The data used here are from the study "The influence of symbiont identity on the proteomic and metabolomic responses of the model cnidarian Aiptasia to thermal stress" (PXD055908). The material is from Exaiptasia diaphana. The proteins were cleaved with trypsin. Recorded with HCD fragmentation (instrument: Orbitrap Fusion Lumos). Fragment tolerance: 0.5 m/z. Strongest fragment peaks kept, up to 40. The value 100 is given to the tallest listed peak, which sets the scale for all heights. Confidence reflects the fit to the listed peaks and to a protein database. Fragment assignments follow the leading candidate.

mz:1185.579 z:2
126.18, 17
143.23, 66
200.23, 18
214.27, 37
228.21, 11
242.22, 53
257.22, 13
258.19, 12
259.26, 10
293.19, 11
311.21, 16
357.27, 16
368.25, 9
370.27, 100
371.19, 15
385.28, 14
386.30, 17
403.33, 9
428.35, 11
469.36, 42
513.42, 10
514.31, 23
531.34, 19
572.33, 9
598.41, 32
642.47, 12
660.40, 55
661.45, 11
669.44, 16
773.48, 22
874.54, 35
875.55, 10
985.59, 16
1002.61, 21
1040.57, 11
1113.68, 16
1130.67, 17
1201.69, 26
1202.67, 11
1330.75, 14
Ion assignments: 403.33 y3+ +QQK, 531.34 y4+ +Q, 660.40 y5+ +E, 773.48 y6+ +I, 874.54 y7+ +T, 1002.61 y8+ +Q, 1130.67 y9+ +Q, 1201.69 y10+ +A, 1330.75 y11+ +E, 242.22 b2+ +[Carbamidomethyl]-IA, 370.27 b3+ +Q, 469.36 b4+ +V, 598.41 b5+ +E, 669.44 b6+ +A, 1040.57 b9+ +QNE, 257.22 y2-H2O+, 385.28 y3-H2O+, 386.30 y3-NH3+, 513.42 y4-H2O+, 514.31 y4-NH3+, 642.47 y5-H2O+, 985.59 y8-NH3+, 1113.68 y9-NH3+, 143.23 a1+, 214.27 a2+, 371.19 b3+ isotope, 661.45 y5+ isotope, 875.55 y7+ isotope, 1202.67 y10+ isotope
Top hit: [Carbamidomethyl]-IAQVEAQNEEAQQTIEQQQK (0.75)
Measured neutral mass: 2369.143 Da